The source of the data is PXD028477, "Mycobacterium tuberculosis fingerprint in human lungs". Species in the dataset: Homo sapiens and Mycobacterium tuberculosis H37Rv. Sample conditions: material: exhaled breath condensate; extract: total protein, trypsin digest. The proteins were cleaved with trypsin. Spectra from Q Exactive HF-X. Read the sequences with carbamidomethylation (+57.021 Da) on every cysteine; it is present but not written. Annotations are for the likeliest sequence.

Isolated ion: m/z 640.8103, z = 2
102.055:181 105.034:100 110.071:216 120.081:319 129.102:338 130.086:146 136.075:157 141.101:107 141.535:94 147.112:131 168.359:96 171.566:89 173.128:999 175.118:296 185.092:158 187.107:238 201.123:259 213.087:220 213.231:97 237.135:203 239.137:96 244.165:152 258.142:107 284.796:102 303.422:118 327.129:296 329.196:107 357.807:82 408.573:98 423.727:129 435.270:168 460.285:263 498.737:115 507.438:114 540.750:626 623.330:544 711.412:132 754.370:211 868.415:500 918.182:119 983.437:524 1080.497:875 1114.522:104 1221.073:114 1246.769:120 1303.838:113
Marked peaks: 120.081 -> Imm-F, 173.128 -> a2, 175.118 -> y1, 185.092 -> internal PD-CO, 201.123 -> b2, 213.087 -> internal PD, 327.129 -> internal PDN, 435.270 -> y3, 540.750 -> y9++, 623.330 -> y5, 754.370 -> y6, 868.415 -> y7, 983.437 -> y8, 1080.497 -> y9
Candidate: TVPDNMGMLFR [high, 99%]
PTMs: none
Theoretical neutral mass: 1279.6053 Da
Error: +0.6 ppm
Intensity explained: 58%
Cleavages seen: 7 of 10
Protein: Probable ribonucleotide transport ATP-binding protein mkl (mkl, P9WQL5)
Observed mass: 1279.606 Da
Order not fixed by the main ion series: T1-V2, G7-M8, L9-F10